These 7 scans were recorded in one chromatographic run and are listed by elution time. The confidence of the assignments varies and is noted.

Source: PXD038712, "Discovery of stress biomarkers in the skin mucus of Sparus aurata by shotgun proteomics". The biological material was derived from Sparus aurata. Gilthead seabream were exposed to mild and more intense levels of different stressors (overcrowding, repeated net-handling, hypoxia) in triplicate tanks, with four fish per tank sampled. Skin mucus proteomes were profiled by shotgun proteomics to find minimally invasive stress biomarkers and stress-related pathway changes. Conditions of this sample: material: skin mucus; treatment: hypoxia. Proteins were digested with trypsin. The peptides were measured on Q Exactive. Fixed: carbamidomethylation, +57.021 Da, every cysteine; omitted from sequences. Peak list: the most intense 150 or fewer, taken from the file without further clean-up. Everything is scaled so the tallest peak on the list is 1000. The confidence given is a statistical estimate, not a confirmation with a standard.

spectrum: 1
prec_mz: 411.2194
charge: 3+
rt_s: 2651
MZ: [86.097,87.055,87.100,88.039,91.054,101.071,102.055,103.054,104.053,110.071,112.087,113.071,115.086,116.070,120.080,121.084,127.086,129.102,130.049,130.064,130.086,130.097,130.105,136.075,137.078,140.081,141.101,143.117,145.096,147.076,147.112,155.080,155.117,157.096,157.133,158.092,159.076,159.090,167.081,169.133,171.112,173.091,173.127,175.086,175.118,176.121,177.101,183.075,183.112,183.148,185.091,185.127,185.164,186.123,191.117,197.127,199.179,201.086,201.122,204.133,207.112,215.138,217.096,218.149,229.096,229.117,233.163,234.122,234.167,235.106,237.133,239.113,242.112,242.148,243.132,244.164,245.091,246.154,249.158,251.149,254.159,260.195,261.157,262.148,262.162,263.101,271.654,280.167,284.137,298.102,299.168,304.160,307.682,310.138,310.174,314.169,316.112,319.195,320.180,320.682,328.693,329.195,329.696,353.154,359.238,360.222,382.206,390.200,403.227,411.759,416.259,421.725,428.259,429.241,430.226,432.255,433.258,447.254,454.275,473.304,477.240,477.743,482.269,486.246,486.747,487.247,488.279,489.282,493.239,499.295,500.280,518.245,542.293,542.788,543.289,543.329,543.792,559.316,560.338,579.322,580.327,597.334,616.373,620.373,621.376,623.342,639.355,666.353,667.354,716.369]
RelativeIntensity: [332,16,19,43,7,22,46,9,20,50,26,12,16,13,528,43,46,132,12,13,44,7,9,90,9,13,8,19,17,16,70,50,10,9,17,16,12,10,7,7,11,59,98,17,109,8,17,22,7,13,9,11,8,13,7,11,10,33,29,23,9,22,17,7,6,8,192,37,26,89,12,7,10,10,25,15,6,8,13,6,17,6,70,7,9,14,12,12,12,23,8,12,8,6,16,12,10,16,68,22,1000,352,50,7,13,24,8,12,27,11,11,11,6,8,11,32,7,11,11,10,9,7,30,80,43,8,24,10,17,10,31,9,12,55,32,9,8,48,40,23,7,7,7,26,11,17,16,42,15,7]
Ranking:
1) FLEADPRVER [0.99]
Molecular formula: C54H86N16O17; Error: +0.6 ppm; Bonds covered: 8 of 9
Fragment annotation: y5 2+ 328.693; Imm-F 120.080; y5 2+ 13C 329.195; Imm-L/I 86.097; a2 233.163; y1 175.118; y8 2+ 486.246; b2 261.157; y5-NH3 2+ 320.180; int EA-CO 173.091; y9 2+ 542.788; y5 2+ 13C2 329.696; Imm-E 102.055; y8 2+ 13C 486.747; Imm-F 13C 121.084; Imm-D 88.039; int EA 201.086; y9 2+ 13C 543.289; int PRVE 482.269; int VE-CO 201.122; y3 403.227; Imm-R-NH3 112.087; a2 13C 234.167; int LE 243.132; int EAD-H2O 298.102; y5-NH3 2+ 13C 320.682; int LE-CO 215.138; int EA-H2O 183.075; Imm-L/I 13C 87.100; int PR 254.159; y1-NH3 158.092; y5-NH3 639.355; b3 390.200; int LEA 314.169; y4 2+ 280.167; y4-NH3 2+ 271.654; y2 304.160; y7 2+ 421.725; int EAD 316.112; b2 13C 262.162; y8-H2O 2+ 477.240; y8 2+ 13C2 487.247; y1 13C 176.121; y9 2+ 13C2 543.792; int VE 229.117; y8-H2O 2+ 13C 477.743

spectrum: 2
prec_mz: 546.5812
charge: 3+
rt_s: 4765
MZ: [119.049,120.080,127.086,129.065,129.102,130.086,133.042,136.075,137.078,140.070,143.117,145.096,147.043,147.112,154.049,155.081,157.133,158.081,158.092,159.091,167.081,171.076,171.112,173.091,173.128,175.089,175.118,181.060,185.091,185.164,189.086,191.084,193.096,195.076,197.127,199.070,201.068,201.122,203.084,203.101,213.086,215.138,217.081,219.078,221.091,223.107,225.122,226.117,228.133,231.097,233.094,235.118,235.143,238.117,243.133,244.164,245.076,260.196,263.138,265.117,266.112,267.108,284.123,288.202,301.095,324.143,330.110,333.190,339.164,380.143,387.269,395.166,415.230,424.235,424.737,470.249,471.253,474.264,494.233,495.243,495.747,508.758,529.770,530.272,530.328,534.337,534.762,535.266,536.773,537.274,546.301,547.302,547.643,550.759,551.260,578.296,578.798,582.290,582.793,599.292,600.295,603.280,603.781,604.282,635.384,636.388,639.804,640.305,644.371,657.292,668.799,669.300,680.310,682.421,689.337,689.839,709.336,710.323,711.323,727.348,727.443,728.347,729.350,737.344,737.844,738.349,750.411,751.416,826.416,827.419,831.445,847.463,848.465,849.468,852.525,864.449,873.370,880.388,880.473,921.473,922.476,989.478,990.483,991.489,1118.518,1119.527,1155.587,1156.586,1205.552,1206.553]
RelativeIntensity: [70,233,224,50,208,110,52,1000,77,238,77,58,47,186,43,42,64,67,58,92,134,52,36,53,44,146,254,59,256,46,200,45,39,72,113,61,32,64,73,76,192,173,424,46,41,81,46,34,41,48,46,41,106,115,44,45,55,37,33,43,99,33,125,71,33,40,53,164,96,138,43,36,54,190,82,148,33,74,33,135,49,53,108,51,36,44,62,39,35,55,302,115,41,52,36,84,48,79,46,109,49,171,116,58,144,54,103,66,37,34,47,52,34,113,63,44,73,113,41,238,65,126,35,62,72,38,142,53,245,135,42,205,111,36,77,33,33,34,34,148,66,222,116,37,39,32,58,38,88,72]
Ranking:
1) ETAMSEYVQEHWK [0.99]
Molecular formula: C72H104N18O24S; Error: +1.6 ppm; Bonds covered: 11 of 12
Fragment annotation: Imm-Y 136.075; y6 826.416; y5 727.348; y7 989.478; y1-H2O 129.102; b2-H2O 213.086; y1 147.112; y9 2+ 603.280; y2 333.190; y3 470.249; int SEY 380.143; y6 13C 827.419; y7 2+ 495.243; y5 13C 728.347; b3-H2O 284.123; y7 13C 990.483; y9 2+ 13C 603.781; y5-NH3 710.323; y1-NH3 130.086; y4 599.292; Imm-W 159.091; y9 1205.552; Imm-Y 13C 137.078; a2 203.101; y5-H2O 709.336; y9 13C 1206.553; y9 2+ 13C2 604.282; y8-H2O 2+ 550.759; y10 2+ 13C 669.300; y4 13C 600.295; y7 2+ 13C 495.747; b2 231.097; y10 2+ 668.799; y5-NH3 13C 711.323; y8 1118.518; y7 13C2 991.489; y8-H2O 2+ 13C 551.260; int QEH 395.166; y5 13C2 729.350; int VQEH 494.233; y3 13C 471.253; y8 13C 1119.527

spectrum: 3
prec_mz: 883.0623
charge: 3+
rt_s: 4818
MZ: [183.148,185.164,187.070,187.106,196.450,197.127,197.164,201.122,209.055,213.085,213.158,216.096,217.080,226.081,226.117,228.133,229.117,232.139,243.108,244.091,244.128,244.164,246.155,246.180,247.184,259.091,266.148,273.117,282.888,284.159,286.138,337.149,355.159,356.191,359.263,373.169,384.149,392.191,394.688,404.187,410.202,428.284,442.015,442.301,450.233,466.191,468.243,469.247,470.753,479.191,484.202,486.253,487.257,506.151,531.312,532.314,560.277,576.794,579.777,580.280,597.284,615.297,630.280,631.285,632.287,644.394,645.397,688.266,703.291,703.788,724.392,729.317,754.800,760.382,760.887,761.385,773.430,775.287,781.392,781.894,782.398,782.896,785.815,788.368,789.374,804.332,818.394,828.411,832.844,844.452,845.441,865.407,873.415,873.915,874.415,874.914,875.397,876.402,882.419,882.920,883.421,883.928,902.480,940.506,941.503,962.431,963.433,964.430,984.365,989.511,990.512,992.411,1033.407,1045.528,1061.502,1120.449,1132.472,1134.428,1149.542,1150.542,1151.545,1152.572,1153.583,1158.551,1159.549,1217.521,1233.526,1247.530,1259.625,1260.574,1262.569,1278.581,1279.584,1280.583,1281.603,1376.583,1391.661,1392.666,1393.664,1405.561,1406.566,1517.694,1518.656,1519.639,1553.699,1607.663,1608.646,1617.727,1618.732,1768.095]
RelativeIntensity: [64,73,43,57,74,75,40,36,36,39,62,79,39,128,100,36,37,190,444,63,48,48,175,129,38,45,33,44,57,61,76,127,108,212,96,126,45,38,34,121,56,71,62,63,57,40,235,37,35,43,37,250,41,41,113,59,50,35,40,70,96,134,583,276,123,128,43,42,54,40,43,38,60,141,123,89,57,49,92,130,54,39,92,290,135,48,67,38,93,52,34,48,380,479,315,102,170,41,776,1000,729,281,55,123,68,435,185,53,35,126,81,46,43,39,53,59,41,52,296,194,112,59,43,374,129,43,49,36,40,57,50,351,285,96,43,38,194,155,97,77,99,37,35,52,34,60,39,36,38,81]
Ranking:
1) NQLPTSMDQDGSTNPVSSPMAQDAR [0.90]
Molecular formula: C105H171N33O43S2; Error: +0.0 ppm; Bonds covered: 10 of 24
Fragment annotation: b2 243.108; y9 962.431; y11 1158.551; y7 788.368; int PVSSP 468.243; b3 356.191; y9 13C 963.433; y2 246.155; y8 875.397; y7 13C 789.374; y11 13C 1159.549; b2-NH3 226.081; int PTS 286.138; int PVS 284.159; y9 13C2 964.430; y10 1061.502; y5 560.277; y8 13C 876.402; y11 2+ 579.777; y15 1517.694; int PVSSP 13C 469.247; y7 2+ 394.688; int PVS-H2O 266.148

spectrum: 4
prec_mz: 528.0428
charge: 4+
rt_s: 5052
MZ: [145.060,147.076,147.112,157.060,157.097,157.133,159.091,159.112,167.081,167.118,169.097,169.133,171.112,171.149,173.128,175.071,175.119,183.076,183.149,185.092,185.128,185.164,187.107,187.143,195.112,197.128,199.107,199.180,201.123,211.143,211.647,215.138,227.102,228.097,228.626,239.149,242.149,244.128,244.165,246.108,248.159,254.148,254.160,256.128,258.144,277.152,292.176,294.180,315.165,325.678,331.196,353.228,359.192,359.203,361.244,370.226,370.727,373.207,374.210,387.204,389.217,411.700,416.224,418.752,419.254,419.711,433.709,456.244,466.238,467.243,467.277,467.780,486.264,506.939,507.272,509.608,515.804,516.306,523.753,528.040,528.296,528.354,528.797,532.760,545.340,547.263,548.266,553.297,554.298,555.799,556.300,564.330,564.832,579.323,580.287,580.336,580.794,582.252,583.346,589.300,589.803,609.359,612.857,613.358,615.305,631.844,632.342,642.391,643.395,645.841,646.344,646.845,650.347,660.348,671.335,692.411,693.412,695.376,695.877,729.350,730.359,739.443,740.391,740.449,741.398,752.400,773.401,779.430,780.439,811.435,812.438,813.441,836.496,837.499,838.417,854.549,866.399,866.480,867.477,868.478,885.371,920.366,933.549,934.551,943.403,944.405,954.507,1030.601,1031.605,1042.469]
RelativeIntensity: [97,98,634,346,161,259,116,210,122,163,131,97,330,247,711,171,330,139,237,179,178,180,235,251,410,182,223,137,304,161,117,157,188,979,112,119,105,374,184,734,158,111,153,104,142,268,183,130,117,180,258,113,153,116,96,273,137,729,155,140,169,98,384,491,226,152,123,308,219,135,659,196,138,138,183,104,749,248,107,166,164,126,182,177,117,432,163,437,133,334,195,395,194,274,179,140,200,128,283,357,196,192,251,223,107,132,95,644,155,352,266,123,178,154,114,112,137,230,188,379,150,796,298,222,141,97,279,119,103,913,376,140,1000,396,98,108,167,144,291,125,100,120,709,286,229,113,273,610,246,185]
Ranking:
1) SRLEENHPTLIVHPLPEK [0.99]
Molecular formula: C94H153N27O28; Error: +2.0 ppm; Bonds covered: 11 of 17
Fragment annotation: y3 373.207; y1 147.112; b6 729.350; b10 2+ 589.300; b11 2+ 645.841; y5 583.346; b11 2+ 13C 646.344; y3 2+ 187.107; b12 2+ 695.376; b10 2+ 13C 589.803; b12 2+ 13C 695.877; y5 2+ 292.176; b9 2+ 532.760; parent 4+ 528.040; parent 4+ 13C 528.296; y3 13C 374.210; b6 13C 730.359; y2-H2O 258.144; b4 486.264; b11 2+ 13C2 646.845; b7 2+ 433.709; b5 615.305; b9-H2O 2+ 523.753; b13 3+ 509.608

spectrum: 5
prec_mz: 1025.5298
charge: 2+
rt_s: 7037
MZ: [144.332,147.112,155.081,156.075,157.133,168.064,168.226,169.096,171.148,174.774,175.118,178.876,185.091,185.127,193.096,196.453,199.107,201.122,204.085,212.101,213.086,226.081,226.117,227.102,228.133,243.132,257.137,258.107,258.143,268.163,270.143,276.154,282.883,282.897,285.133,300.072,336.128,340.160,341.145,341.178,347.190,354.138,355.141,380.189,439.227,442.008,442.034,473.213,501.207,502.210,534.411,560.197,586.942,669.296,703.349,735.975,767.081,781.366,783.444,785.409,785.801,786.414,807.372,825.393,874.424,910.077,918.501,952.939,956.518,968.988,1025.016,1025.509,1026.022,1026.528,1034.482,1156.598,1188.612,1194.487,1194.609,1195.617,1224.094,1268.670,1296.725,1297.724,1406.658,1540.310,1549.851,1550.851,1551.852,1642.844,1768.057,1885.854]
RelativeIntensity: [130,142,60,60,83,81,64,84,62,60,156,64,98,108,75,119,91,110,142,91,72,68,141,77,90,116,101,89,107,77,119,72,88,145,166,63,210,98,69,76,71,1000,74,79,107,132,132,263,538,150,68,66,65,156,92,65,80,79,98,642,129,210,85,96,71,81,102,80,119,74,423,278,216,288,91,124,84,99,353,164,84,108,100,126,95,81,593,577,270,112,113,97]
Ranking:
1) SEHFPALLEAGLPQNVAEK [0.90]
Molecular formula: C92H144N24O29; Error: -3.9 ppm; Bonds covered: 8 of 18
Fragment annotation: b3 354.138; y7 785.409; y15 1549.851; y15 13C 1550.851; b4 501.207; y15 13C2 1551.852; a4 473.213; y7 13C 786.414; b3-H2O 336.128; b6 669.296; b4 13C 502.210; y1 147.112; y12 1268.670; y2-H2O 258.143; int PQNV 439.227; int PQN 340.160; int EAG 258.107; int GLP 268.163; b3 13C 355.141; y2 276.154; y3 347.190

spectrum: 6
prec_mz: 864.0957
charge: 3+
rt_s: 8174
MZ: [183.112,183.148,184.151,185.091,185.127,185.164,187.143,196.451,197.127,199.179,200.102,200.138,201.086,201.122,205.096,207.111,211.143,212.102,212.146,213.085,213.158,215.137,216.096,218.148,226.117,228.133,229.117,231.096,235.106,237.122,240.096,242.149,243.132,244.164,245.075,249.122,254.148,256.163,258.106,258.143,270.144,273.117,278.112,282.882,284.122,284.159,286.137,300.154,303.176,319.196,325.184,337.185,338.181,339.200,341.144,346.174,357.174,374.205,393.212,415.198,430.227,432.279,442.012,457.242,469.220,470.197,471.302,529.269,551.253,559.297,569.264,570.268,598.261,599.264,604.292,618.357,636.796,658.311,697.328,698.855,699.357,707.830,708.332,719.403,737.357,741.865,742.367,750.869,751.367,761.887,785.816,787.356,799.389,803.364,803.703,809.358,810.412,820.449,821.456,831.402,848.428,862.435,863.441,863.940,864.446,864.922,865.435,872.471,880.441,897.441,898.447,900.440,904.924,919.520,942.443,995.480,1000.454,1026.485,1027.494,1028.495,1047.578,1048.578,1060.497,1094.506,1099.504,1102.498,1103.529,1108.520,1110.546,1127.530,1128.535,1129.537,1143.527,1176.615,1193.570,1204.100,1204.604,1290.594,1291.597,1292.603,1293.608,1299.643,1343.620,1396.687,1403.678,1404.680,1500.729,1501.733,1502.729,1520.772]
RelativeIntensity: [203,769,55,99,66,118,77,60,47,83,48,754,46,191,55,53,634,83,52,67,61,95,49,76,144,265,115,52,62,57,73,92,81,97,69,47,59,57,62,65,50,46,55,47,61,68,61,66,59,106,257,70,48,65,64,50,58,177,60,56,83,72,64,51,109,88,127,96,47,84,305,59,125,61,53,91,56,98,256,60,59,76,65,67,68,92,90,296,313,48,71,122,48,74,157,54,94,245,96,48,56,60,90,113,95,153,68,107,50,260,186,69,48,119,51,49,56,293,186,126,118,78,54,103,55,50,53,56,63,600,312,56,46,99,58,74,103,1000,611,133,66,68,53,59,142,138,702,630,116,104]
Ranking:
1) SASSHVPLTFDSNAEQVTTWLTAK [0.90]
Molecular formula: C114H176N30O39; Error: -2.2 ppm; Bonds covered: 13 of 23
Fragment annotation: y2-H2O 200.138; b21-H2O 2+ 1127.530; b6 569.264; y16-H2O 2+ 897.441; y7 820.449; y2-NH3 201.122; y8 919.520; y9 1047.578; y3 319.196; y10 1176.615; y7 13C 821.456; y5 618.357; b5 470.197; y9 13C 1048.578; y2 218.148; b14 2+ 707.830; y4 432.279; y6 719.403; b14 2+ 13C 708.332; b9-H2O 862.435; b6 13C 570.268; b13 1343.620; b9 880.441; b6-H2O 551.253

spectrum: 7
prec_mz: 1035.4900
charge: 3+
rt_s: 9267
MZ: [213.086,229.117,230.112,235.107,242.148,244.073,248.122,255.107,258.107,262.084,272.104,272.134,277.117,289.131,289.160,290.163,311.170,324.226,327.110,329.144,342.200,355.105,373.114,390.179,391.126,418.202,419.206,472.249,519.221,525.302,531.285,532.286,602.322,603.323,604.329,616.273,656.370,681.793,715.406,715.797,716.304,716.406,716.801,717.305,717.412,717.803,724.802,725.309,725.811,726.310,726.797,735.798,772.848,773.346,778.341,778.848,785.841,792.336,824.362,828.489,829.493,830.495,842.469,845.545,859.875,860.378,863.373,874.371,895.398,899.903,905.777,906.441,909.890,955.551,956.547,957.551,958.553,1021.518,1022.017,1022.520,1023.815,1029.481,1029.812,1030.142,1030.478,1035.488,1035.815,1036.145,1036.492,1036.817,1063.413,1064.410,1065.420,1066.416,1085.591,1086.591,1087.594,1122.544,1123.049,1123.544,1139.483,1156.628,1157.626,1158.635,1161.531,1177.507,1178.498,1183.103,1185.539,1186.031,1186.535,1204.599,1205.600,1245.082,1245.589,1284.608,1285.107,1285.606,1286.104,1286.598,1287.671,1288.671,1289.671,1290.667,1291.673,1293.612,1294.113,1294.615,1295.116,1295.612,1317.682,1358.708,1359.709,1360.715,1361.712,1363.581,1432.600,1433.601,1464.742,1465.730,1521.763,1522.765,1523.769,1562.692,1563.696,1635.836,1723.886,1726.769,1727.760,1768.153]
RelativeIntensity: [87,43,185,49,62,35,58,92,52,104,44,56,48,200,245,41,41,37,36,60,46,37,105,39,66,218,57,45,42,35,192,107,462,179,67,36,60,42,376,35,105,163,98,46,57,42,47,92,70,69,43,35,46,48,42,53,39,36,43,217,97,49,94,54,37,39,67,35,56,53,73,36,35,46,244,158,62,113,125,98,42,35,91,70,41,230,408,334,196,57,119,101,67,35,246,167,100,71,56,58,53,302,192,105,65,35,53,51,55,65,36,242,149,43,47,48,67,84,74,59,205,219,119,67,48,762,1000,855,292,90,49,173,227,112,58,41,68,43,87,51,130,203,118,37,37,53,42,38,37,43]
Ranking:
1) M[Oxidation]STSKSNMSDLGQSLYAMAEQLIALENR [0.50]
2) MSTSKSNM[Oxidation]SDLGQSLYAMAEQLIALENR [0.40]
Localization is not certain.
Fragment annotation (first sequence): y5 602.322; parent 3+ 13C 1035.815; y6 715.406; parent 3+ 13C2 1036.145; y10 1156.628; y9 1085.591; y2 289.160; y8 956.547; parent 3+ 1035.488; y12 13C 1359.709; y11 13C 1288.671; y3 418.202; y7 828.489; y11 1287.671; y13 13C 1522.765; y4 531.285; y10 13C 1157.626; y5 13C 603.323; y12 1358.708; y9 13C 1086.591; y6 13C 716.406; y8 13C 957.551; y13 1521.763; y11 13C2 1289.671; y13 13C2 1523.769; y12 13C2 1360.715; y4 13C 532.286; y10 13C2 1158.635; y9 13C2 1087.594; y7 13C 829.493; parent-NH3 3+ 1029.812; parent-NH3 3+ 13C 1030.142; y11 13C3 1290.667; y5 13C2 604.329; y8 13C2 958.553; int AEQ 329.144; y12 13C3 1361.712; y3 13C 419.206; y6 13C2 717.412; y2-NH3 272.134; y7 13C2 830.495; b14-H2O 2+ 726.797; y2 13C 290.163; parent-NH3 3+ 13C2 1030.478; parent-H2O 3+ 1029.481